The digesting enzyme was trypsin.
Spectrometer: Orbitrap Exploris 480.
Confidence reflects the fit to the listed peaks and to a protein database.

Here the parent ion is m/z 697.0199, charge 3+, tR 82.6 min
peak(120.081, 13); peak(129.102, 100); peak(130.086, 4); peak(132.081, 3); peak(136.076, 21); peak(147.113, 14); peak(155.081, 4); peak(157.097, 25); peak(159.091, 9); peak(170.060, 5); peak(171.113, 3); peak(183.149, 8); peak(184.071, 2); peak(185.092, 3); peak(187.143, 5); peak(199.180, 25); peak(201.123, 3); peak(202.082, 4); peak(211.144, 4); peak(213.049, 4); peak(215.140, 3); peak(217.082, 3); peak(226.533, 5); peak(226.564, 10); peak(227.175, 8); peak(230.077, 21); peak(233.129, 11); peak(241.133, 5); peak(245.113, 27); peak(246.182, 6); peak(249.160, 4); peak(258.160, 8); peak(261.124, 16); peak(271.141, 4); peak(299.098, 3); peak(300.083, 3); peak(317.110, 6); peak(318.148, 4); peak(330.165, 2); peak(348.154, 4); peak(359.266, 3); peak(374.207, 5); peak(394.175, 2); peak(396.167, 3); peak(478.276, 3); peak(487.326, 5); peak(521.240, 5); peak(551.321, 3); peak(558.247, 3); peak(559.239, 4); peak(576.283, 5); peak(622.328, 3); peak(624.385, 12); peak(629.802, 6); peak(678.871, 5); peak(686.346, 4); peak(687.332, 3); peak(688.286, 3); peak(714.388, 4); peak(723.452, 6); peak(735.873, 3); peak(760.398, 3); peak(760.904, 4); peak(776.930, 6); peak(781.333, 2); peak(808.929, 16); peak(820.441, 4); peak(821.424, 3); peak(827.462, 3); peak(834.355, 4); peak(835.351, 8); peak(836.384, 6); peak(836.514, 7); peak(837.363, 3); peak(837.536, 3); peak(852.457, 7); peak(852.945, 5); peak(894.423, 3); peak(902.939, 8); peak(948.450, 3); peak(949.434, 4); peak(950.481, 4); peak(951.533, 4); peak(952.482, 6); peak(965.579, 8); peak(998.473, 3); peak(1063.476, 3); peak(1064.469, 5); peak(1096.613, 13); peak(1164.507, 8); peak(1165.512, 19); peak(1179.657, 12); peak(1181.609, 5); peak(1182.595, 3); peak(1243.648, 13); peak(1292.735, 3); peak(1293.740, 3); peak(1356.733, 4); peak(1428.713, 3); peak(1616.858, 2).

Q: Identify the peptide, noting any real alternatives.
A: GVNDSPYIM(ox)MELVHQLVK
Confidence: probable
Other possibilities: GVNDSPYIMM(ox)ELVHQLVK [outside chance]

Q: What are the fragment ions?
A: 147.113 [y1] | 246.182 [y2] | 359.266 [y3] | 487.326 [y4] | 624.385 [y5] | 723.452 [y6] | 965.579 [y8] | 1096.613 [y9] | 1243.648 [y10] | 622.328 [y10(2+)] | 1356.733 [y11] | 678.871 [y11(2+)] | 760.398 [y12(2+)] | 1616.858 [y13] | 808.929 [y13(2+)] | 852.457 [y14(2+)] | 157.097 [b2] | 271.141 [b3] | 130.086 [y1-NH3] | 1179.657 [y10-CH4SO] | 1292.735 [y11-CH4SO] | 776.930 [y13-CH4SO(2+)] | 129.102 [a2] | 299.098 [int NDS-H2O] | 317.110 [int NDS] | 348.154 [int SPY] | 374.207 [int PYI] | 478.276 [int LVHQ] | 521.240 [int PYIM(ox)] | 136.076 [imm(Y)] | 760.904 [y12(2+) M+1] | 1293.740 [y11-CH4SO M+1]

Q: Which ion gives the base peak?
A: The peak at m/z 129.102 is the ion a2, which here means the first 2 residues (GV), charge 1+, minus CO.